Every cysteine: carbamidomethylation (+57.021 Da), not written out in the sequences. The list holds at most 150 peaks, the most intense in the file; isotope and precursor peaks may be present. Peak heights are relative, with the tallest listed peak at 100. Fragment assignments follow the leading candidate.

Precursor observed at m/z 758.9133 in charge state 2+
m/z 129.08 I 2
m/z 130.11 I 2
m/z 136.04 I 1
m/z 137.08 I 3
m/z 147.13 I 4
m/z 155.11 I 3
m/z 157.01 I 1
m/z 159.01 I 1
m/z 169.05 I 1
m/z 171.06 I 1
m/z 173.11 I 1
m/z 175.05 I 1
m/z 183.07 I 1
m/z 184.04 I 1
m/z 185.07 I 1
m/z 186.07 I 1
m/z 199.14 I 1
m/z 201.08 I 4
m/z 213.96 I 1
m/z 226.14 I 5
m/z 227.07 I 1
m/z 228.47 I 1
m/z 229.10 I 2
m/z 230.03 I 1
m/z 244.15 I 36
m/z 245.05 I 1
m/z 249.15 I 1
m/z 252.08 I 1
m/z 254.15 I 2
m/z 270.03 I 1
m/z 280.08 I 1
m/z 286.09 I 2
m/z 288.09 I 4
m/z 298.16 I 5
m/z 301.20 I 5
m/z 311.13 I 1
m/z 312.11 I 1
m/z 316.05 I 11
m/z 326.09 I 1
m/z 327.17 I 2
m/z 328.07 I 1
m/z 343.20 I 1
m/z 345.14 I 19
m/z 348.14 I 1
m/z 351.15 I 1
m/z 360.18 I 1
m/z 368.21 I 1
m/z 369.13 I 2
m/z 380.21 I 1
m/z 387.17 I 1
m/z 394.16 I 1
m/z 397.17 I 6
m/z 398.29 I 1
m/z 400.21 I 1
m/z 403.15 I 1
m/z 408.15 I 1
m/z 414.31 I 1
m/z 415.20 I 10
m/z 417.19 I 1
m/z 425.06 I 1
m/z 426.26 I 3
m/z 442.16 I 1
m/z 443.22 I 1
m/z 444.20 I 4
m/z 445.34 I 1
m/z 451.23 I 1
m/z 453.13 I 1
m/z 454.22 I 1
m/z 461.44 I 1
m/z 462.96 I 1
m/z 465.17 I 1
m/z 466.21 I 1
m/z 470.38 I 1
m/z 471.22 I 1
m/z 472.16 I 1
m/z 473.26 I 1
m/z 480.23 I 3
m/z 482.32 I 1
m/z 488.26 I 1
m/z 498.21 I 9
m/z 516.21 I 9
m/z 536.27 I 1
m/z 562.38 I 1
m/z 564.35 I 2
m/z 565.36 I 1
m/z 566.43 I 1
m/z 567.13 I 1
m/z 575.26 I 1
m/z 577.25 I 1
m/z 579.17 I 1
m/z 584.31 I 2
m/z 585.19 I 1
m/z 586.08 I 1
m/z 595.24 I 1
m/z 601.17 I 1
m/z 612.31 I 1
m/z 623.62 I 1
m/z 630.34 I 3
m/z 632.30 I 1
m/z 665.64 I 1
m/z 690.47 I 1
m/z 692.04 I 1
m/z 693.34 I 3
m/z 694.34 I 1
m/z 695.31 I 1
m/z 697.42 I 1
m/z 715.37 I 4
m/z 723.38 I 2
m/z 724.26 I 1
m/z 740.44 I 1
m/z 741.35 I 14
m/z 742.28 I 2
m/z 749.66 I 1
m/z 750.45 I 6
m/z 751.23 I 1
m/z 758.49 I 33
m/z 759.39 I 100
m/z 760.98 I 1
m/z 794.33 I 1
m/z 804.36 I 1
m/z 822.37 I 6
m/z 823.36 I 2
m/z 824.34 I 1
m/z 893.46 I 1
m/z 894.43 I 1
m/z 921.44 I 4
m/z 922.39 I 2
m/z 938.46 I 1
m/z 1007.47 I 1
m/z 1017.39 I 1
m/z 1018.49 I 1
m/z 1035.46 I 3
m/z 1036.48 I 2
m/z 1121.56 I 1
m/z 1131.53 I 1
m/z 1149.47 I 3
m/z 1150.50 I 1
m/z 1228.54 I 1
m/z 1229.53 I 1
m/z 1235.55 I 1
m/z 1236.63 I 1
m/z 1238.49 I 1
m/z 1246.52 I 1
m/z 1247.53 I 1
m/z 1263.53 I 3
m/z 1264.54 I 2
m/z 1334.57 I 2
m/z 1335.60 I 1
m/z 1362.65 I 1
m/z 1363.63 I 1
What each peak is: no assignments
Interpretation: no peptide assigned
Observed mass: 1515.812 Da

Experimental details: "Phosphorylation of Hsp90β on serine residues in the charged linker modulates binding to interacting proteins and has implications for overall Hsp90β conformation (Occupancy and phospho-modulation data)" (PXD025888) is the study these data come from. Sampled organism(s): Homo sapiens. The instrument used was Orbitrap Fusion. Fragment masses are of low resolution, good to about 0.5 m/z.